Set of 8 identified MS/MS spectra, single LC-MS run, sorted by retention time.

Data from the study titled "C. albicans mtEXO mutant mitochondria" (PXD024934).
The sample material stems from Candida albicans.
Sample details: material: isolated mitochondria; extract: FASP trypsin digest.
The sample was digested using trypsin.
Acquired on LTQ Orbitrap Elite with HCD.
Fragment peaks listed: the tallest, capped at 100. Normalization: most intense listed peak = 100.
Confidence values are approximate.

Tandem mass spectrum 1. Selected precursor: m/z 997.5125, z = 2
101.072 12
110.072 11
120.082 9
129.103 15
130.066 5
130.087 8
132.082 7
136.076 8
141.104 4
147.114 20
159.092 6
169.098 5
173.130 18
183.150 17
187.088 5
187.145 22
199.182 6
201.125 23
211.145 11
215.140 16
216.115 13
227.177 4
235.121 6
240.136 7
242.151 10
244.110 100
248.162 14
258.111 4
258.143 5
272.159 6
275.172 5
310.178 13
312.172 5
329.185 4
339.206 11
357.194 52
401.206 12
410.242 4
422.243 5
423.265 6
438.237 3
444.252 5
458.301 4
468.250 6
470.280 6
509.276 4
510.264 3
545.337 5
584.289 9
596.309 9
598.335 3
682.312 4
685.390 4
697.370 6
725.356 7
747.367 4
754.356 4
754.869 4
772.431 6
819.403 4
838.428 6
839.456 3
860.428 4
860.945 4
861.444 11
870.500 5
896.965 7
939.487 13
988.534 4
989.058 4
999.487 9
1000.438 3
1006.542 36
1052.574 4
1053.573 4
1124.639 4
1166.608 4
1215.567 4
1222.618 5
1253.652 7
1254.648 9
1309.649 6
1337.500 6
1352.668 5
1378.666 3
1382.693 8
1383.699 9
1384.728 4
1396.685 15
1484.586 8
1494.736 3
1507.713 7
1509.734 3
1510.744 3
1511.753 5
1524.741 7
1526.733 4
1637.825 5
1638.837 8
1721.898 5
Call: GWIIQSSTDPHSYVLYK
Conf.: 99%
Elemental formula: C93H136N22O27 | From protein: Calcium channel YVC1 (YVC1, Q5A2J7) | Organism: Candida albicans
Ions assigned: imm. Q at 101.072 | imm. H at 110.072 | y1-H2O at 129.103 | y1-NH3 at 130.087 | imm. Y at 136.076 | y1 at 147.114 | imm. W at 159.092 | a2 at 216.115 | b2 at 244.110 | y2 at 310.178 | IQS internal at 329.185 | b3 at 357.194 | y3 at 423.265 | b4 at 470.280 | PHSYV internal at 584.289 | b5 at 598.335 | y5 at 685.390 | PHSYVL internal at 697.370 | y13-NH3++ at 754.356 | y6 at 772.431 | y8-H2O at 988.534 | y8 at 1006.542 | y10 at 1222.618 | y11 at 1309.649 | y12-H2O at 1378.666 | y12 at 1396.685 | y13-NH3 at 1507.713 | y13 at 1524.741 | y14 at 1637.825 | y14 iso1 at 1638.837

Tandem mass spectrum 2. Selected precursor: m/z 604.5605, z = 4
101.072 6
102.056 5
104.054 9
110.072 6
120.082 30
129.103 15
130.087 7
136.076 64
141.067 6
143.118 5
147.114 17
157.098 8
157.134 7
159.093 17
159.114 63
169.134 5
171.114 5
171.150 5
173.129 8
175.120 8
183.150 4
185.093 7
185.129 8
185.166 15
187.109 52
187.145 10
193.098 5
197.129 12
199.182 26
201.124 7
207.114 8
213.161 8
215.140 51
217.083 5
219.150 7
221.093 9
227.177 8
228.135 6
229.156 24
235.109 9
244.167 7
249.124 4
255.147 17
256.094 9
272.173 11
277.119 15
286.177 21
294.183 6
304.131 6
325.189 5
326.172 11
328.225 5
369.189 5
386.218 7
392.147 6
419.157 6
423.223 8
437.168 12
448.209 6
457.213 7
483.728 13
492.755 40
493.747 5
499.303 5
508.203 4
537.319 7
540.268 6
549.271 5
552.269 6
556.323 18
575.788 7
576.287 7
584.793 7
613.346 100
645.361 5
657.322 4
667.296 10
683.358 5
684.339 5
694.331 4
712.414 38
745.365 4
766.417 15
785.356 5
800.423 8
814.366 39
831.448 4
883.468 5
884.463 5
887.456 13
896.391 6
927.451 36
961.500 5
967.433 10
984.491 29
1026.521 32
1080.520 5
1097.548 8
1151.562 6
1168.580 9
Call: QATFHAEQAIAYGTDVVGGINPR
Conf.: 99%
Elemental formula: C106H163N31O34 | From protein: Succinate--CoA ligase [ADP-forming] subunit alpha, mitochondrial (LSC1, Q5A8X6) | Organism: Candida albicans
Ions assigned: a1 at 101.072 | imm. E at 102.056 | imm. H at 110.072 | imm. F at 120.082 | imm. Y at 136.076 | y1 at 175.120 | GGI internal at 228.135 | y2-NH3 at 255.147 | y2 at 272.173 | INP internal at 325.189 | y3-NH3 at 369.189 | y3 at 386.218 | YGTD internal at 437.168 | b8-H2O++ at 448.209 | b8++ at 457.213 | b9-H2O++ at 483.728 | y4 at 499.303 | b10-H2O++ at 540.268 | b10++ at 549.271 | y5 at 556.323 | b11-H2O++ at 575.788 | b11-NH3++ at 576.287 | b11++ at 584.793 | y6 at 613.346 | b12-H2O++ at 657.322 | y7 at 712.414 | b14++ at 745.365 | b7 at 785.356 | b8-NH3 at 896.391 | b9-NH3 at 967.433 | y19++ at 984.491 | b10-NH3 at 1080.520 | b10 at 1097.548 | b11-NH3 at 1151.562 | b11 at 1168.580

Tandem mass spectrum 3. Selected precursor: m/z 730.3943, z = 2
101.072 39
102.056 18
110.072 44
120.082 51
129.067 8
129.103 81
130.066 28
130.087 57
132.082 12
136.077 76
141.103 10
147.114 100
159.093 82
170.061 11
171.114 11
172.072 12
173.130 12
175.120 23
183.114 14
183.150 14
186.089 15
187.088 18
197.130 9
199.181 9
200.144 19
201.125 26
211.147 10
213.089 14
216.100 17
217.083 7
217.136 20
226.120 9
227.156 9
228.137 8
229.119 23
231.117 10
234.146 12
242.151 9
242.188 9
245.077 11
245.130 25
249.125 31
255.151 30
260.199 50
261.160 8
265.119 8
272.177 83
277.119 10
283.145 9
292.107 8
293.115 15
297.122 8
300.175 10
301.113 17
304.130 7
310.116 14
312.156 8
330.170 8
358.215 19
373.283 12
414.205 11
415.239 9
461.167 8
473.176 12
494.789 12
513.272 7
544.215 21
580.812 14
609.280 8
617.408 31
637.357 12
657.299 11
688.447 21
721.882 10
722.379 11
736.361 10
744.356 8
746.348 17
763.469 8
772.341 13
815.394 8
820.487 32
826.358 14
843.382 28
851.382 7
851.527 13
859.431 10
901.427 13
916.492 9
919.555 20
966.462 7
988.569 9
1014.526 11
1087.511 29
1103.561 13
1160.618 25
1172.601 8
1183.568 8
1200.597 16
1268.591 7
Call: WIGDHYAPFLLK
Conf.: 99%
Elemental formula: C73H102N16O16 | From protein: Sphingolipid transporter (NCR1, A0A1D8PFW9) | Organism: Candida albicans
Ions assigned: imm. H at 110.072 | imm. F at 120.082 | y1-H2O at 129.103 | y1-NH3 at 130.087 | imm. Y at 136.077 | y1 at 147.114 | imm. W at 159.093 | IG internal at 171.114 | PF-CO internal at 217.136 | y2-H2O at 242.188 | PF internal at 245.130 | y2 at 260.199 | FL internal at 261.160 | a2 at 272.177 | b2 at 300.175 | GDH internal at 310.116 | PFL internal at 358.215 | y3 at 373.283 | y8++ at 494.789 | y10++ at 580.812 | b5 at 609.280 | y5 at 617.408 | y11++ at 637.357 | y6 at 688.447 | p-NH3++ at 721.882 | p-NH3++ iso1 at 722.379 | a6 at 744.356 | b6 at 772.341 | a7 at 815.394 | b7 at 843.382 | y8 at 988.569 | b9 at 1087.511 | y10 at 1160.618 | a10 at 1172.601 | b10 at 1200.597

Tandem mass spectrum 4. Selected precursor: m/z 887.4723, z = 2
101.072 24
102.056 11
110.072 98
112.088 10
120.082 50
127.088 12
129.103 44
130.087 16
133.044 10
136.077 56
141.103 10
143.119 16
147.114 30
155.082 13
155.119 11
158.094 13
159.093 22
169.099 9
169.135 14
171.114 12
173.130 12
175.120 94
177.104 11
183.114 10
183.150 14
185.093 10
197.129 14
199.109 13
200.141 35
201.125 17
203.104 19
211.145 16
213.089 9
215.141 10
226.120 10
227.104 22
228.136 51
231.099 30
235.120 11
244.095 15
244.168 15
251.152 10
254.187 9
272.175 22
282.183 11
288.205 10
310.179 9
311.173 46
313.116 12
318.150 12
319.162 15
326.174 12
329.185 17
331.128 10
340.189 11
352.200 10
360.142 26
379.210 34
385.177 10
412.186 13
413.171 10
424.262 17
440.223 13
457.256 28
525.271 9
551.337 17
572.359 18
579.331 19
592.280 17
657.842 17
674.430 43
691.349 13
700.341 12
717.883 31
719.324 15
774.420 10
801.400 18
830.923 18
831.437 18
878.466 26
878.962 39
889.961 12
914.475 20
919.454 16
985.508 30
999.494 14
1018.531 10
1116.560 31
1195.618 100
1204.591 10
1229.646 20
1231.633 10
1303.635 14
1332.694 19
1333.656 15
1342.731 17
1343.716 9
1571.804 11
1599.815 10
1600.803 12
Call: NLTLHPVTTVFGDFGR
Conf.: 90%
Elemental formula: C81H124N22O23 | From protein: Long-chain-alcohol oxidase (CAALFM_CR07250CA, A0A1D8PTG0) | Organism: Candida albicans
Ions assigned: imm. H at 110.072 | imm. R-NH3 at 112.088 | imm. F at 120.082 | y1-NH3 at 158.094 | y1 at 175.120 | a2 at 200.141 | b2 at 228.136 | b3-H2O at 311.173 | b3 at 329.185 | TLH internal at 352.200 | y3 at 379.210 | b4-H2O at 424.262 | a5 at 551.337 | b5 at 579.331 | y12-H2O++ at 657.842 | p-H2O++ at 878.466 | p-NH3++ at 878.962 | y9 at 999.494 | y11 at 1195.618 | y12 at 1332.694 | b15 at 1599.815

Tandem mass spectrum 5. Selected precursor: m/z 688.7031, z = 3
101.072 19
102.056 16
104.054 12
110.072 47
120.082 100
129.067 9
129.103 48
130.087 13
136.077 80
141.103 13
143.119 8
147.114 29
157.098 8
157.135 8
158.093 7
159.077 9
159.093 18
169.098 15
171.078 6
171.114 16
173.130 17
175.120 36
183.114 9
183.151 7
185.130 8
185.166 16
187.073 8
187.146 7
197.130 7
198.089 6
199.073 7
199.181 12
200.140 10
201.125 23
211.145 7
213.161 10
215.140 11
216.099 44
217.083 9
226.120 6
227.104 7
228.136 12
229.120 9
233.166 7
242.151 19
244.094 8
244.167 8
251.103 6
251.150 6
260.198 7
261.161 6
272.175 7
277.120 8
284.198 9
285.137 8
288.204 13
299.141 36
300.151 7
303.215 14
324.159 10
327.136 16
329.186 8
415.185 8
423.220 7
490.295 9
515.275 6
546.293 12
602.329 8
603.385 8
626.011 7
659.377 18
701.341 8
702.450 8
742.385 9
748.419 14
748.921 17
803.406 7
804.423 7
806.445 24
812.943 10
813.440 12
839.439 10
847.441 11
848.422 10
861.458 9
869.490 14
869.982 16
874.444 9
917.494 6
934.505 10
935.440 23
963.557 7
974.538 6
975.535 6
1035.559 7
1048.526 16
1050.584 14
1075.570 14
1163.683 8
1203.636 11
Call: FKYPPEVPATQFIEEIR
Conf.: 99%
Elemental formula: C98H146N22O27 | From protein: Mitochondrial escape protein 2 (CAALFM_CR03620CA, A0A1D8PSJ4) | Organism: Candida albicans
Ions assigned: imm. Q at 101.072 | imm. E at 102.056 | imm. F at 120.082 | imm. Y at 136.077 | y1-NH3 at 158.093 | y1 at 175.120 | y2 at 288.204 | PPE internal at 324.159 | b9++ at 515.275 | y4 at 546.293 | y10++ at 602.329 | y5 at 659.377 | y14-H2O++ at 804.423 | y6 at 806.445 | y14++ at 813.440 | b7 at 861.458 | y7 at 934.505 | y8 at 1035.559 | y10 at 1203.636

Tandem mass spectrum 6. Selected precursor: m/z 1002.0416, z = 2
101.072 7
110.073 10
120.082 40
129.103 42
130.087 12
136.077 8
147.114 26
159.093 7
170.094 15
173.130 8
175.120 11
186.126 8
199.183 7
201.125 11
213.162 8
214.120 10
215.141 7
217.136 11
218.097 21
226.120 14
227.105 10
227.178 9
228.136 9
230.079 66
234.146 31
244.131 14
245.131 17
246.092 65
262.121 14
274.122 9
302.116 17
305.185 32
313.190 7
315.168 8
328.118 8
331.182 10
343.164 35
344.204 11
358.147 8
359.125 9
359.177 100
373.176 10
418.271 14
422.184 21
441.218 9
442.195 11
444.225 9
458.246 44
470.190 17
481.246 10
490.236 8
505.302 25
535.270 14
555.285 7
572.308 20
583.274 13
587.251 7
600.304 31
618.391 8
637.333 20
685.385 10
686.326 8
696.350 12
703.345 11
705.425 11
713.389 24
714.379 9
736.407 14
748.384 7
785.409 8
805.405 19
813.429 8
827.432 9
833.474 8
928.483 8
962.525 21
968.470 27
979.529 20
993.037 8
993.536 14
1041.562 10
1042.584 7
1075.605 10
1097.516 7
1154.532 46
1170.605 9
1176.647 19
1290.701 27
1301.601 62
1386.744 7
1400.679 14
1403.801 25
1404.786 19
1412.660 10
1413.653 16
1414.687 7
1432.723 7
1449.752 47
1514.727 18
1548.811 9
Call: KDENILNTIEQSLSLASK
Conf.: 99%
Elemental formula: C85H147N23O32 | From protein: Nuclear pore protein (CAALFM_C201220WA, A0A1D8PGB0) | Organism: Candida albicans
Ions assigned: imm. Q at 101.072 | y1-H2O at 129.103 | y1-NH3 at 130.087 | y1 at 147.114 | b2-H2O at 226.120 | b2-NH3 at 227.105 | y2 at 234.146 | b2 at 244.131 | y3 at 305.185 | DEN internal at 359.125 | b3 at 373.176 | y4 at 418.271 | b4-NH3 at 470.190 | y5 at 505.302 | a5 at 572.308 | b5-NH3 at 583.274 | b5 at 600.304 | y6 at 618.391 | y12-NH3++ at 637.333 | b6-NH3 at 696.350 | y7 at 705.425 | b6 at 713.389 | b7 at 827.432 | y8 at 833.474 | b8 at 928.483 | y9 at 962.525 | p-H2O++ at 993.037 | p-NH3++ at 993.536 | b9 at 1041.562 | y10 at 1075.605 | b10 at 1170.605 | y11 at 1176.647 | y12 at 1290.701 | y13-NH3 at 1386.744 | y13 at 1403.801

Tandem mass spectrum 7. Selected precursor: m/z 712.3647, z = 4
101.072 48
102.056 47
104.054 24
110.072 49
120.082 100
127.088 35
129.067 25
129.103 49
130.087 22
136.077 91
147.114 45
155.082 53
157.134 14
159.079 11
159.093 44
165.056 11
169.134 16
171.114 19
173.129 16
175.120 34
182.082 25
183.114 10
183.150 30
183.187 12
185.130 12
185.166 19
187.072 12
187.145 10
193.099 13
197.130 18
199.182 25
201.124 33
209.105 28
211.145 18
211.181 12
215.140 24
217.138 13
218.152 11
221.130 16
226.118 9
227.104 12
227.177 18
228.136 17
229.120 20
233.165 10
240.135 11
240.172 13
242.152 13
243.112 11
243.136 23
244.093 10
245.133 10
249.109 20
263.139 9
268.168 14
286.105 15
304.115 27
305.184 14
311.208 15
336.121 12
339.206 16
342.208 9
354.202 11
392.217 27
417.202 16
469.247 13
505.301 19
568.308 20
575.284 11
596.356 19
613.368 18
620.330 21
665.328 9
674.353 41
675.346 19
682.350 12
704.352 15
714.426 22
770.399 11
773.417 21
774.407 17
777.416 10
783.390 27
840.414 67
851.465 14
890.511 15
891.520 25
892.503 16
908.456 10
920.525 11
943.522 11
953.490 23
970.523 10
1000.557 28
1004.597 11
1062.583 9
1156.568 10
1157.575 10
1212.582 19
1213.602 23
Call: GPIATADLVVAHDGFTAGAELGYDISSAK
Conf.: 90%
Elemental formula: C126H196N32O43 | From protein: Mitochondrial outer membrane protein porin (POR1, P83781) | Organism: Candida albicans
Ions assigned: imm. E at 102.056 | imm. H at 110.072 | imm. F at 120.082 | a2 at 127.088 | y1-H2O at 129.103 | y1-NH3 at 130.087 | imm. Y at 136.077 | y1 at 147.114 | b2 at 155.082 | y2-NH3 at 201.124 | y2 at 218.152 | a3 at 240.172 | b3 at 268.168 | y3 at 305.184 | a4 at 311.208 | GYD internal at 336.121 | b4 at 339.206 | y4 at 392.217 | y5 at 505.301 | y6 at 620.330 | b16-H2O++ at 774.407 | y7 at 783.390 | y8 at 840.414

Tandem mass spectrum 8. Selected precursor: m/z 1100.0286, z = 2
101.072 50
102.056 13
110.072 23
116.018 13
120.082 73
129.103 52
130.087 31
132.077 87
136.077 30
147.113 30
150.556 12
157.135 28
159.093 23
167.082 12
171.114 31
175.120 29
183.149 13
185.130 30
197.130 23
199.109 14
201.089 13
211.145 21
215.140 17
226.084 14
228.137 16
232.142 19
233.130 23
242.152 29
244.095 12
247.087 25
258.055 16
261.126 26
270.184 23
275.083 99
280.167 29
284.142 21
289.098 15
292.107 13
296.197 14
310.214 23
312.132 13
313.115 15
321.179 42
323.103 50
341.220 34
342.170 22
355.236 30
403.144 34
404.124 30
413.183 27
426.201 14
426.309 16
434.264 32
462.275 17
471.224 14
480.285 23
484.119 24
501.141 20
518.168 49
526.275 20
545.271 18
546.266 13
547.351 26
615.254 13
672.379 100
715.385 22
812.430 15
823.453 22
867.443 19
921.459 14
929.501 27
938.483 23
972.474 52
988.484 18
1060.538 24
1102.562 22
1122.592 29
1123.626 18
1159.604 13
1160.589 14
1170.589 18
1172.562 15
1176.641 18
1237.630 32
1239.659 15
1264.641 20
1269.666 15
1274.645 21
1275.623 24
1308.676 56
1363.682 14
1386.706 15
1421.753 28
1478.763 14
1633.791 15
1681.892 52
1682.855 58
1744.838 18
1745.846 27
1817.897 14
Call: NC[Carbamidomethyl]QDPYLADALDEFLLSSK
Conf.: 99%
Elemental formula: C96H147N23O34S | From protein: Nucleoporin NUP188 (NUP188, A0A1D8PEL3) | Organism: Candida albicans
Ions assigned: imm. Q at 101.072 | imm. E at 102.056 | imm. F at 120.082 | y1-H2O at 129.103 | y1-NH3 at 130.087 | imm. Y at 136.077 | y1 at 147.113 | a2 at 247.087 | b2-NH3 at 258.055 | b2 at 275.083 | y3 at 321.179 | b3 at 403.144 | C[Carbamidomethyl]QD internal at 404.124 | y4 at 434.264 | b4-NH3 at 501.141 | b4 at 518.168 | y5 at 547.351 | y7 at 823.453 | y8-NH3 at 921.459 | y8 at 938.483 | y10 at 1122.592 | y11 at 1237.630 | y12 at 1308.676 | y13 at 1421.753 | y15 at 1681.892